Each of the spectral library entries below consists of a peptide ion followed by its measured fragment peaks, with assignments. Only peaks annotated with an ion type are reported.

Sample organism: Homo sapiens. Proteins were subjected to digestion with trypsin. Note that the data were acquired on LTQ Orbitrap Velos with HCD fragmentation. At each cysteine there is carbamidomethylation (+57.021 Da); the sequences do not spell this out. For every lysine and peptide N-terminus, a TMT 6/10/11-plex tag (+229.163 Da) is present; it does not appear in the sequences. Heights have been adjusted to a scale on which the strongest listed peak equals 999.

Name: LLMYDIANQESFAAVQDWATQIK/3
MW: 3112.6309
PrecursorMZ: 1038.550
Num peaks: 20
101.071 55 imm(Q)
120.081 99 imm(F)
159.092 44 imm(W)
230.170 351 whole tag
343.160 50 internal VQD
343.255 116 b1
376.276 282 y1
456.339 244 b2
489.360 210 y2
587.378 270 b3
617.419 116 y3
718.466 179 y4
750.442 147 b4
789.503 69 y5
865.468 999 b5
950.560 63 a6
975.584 60 y6
978.552 322 b6
1049.590 326 b7
1163.634 110 b8
Certainty: near certain, 99%

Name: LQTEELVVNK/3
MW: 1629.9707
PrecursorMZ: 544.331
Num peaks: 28
101.071 26 imm(Q)
102.055 225 imm(E)
185.165 39 internal LV-CO
213.160 26 internal LV
230.170 643 whole tag
231.098 26 internal TE
241.082 56 internal EE-H2O
259.093 35 internal EE
315.259 103 a1
342.200 45 internal ELV
343.254 270 b1
376.276 320 y1
443.318 47 a2
471.313 308 b2
473.292 113 y2-NH3
490.319 752 y2
554.350 118 b3-H2O
572.361 283 b3
589.387 521 y3
673.408 149 a4
683.392 32 b4-H2O
688.456 113 y4
701.403 598 b4
802.451 301 a5
830.446 999 b5
915.535 85 a6
943.530 210 b6
1042.599 23 b7
Certainty: near certain, 99%